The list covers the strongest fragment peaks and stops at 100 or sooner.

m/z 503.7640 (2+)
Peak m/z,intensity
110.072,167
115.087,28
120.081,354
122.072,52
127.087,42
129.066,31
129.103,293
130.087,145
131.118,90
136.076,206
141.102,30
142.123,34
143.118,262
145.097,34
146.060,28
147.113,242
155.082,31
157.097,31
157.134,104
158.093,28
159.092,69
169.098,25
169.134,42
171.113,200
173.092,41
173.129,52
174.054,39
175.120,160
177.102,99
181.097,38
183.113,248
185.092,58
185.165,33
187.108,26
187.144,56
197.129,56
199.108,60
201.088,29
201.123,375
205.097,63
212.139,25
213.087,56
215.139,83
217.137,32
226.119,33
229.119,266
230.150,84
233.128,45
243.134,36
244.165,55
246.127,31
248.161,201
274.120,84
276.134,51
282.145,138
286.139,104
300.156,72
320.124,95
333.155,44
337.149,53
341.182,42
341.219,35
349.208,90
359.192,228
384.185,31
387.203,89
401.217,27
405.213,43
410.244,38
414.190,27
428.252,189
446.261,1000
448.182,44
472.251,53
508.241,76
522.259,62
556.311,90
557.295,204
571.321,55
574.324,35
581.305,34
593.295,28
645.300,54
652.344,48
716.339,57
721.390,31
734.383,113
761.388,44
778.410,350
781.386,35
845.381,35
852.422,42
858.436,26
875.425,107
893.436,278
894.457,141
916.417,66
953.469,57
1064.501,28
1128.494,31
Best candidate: IDGFQPTTK
ID confidence: near certain, 99%
Elemental formula: C45H71N11O15
Monoisotopic mass: 1005.5131 Da
Error: +0.3 ppm
Matched intensity: 56%
Bonds covered: 8 of 8
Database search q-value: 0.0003
Source protein: Eukaryotic translation initiation factor 3 subunit J (LOC118266181, A0A9R0EV97)
Position in protein: 128-136
Precursor neutral mass: 1005.513 Da
Peak labels: 446.26: y4; 201.12: a2; 120.08: immonium F; 778.41: y7; 129.10: y1-18; 893.44: y8; 229.12: b2; 147.11: y1; 557.30: y5-17; 248.16: y2; 171.11: internal PT-28; 428.25: y4-18; 130.09: y1-17; 282.15: internal PTT-18; 875.43: y8-18; 286.14: b3; 177.10: internal GF-28; 320.12: internal DGF; 556.31: y5-18; 349.21: y3; 230.15: y2-18; 300.16: internal PTT; 205.10: internal GF; 199.11: internal PT; 276.13: internal FQ; 448.18: internal DGFQ; 333.16: internal GFQ; 761.39: y7-17; 181.10: internal PT-18; 574.32: y5; 226.12: internal QP; 721.39: y6

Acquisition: The study's record names Spodoptera frugiperda and Trichoplusia ni. The sample: strain: Sf21; material: cells; extract: tryptic peptides, high pH reversed-phase prefractionated; method: MaxQuant Andromeda peak list, HCD FTMS. Digestion of the proteins employed trypsin. Fragment peaks have been charge-reduced to 1+ wherever their charge could be determined.